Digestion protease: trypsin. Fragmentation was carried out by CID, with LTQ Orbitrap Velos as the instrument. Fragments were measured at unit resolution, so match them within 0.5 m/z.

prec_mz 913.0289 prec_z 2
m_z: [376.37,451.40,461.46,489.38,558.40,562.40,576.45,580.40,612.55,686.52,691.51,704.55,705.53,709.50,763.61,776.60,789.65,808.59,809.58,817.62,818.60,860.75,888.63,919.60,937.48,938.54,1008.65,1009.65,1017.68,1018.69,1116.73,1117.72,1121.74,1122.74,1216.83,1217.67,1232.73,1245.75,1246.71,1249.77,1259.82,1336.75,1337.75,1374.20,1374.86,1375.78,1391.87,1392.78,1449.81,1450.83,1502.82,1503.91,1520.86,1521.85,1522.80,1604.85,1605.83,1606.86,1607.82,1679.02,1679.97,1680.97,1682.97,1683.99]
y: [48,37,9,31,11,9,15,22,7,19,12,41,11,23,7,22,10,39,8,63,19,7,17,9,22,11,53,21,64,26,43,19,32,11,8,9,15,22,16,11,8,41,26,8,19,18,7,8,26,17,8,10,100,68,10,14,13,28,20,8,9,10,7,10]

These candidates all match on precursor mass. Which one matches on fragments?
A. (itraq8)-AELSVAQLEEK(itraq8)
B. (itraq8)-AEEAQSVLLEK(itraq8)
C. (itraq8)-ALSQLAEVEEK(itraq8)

C, namely (itraq8)-ALSQLAEVEEK(itraq8). Matches among the b and y ions: 9 for A, 7 for B and 20 for C.

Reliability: high, 99%
Labelled peaks: [(376.37, "b1"), (451.40, "y1"), (461.46, "a2"), (489.38, "b2"), (558.40, "b3-H2O"), (562.40, "y2-H2O"), (576.45, "b3"), (580.40, "y2"), (686.52, "b4-H2O"), (691.51, "y3-H2O"), (704.55, "b4"), (705.53, "b4 M+1"), (709.50, "y3"), (808.59, "y4"), (809.58, "y4 M+1"), (817.62, "b5"), (818.60, "b5 M+1"), (860.75, "a6"), (888.63, "b6"), (919.60, "y5-H2O"), (937.48, "y5"), (938.54, "y5 M+1"), (1008.65, "y6"), (1009.65, "y6 M+1"), (1017.68, "b7"), (1018.69, "b7 M+1"), (1116.73, "b8"), (1117.72, "b8 M+1"), (1121.74, "y7"), (1122.74, "y7 M+1"), (1232.73, "y8-NH3"), (1245.75, "b9"), (1246.71, "b9 M+1"), (1249.77, "y8"), (1336.75, "y9"), (1337.75, "y9 M+1"), (1374.86, "b10"), (1375.78, "b10 M+1"), (1449.81, "y10"), (1450.83, "y10 M+1")]